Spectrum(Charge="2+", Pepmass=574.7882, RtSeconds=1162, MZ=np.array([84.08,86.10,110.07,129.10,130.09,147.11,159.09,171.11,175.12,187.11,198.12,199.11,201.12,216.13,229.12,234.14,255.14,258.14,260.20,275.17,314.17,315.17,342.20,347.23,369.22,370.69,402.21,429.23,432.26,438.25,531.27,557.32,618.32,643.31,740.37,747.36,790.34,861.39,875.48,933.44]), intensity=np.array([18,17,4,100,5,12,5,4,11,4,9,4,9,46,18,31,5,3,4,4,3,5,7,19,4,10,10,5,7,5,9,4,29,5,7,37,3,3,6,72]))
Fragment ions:
* 175.12 = y1 +R
* 432.26 = y4 +SAV
* 618.32 = y6 +GE
* 747.36 = y7 +E
* 933.44 = y8 +W
* 531.27 = y9++ +K
* 216.13 = b2 +SK
* 402.21 = b3 +W
* 198.12 = b2-H2O
* 199.11 = b2-NH3
* 171.11 = internal-AV
* 258.14 = internal-SAV
* 84.08 = immonium K-NH3
* 159.09 = immonium W
Interpretation: SKWEGESAVR
Match confidence: 99%
Runners-up: none in contention
Error: -0.3 ppm; Explained intensity: 47%; Backbone bonds with an ion: 6 of 9; Measured neutral mass: 1147.562 Da

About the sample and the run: The sample derives from Nasonia vitripennis. Enzymatic digestion was performed using trypsin. MS instrument: Q Exactive HF.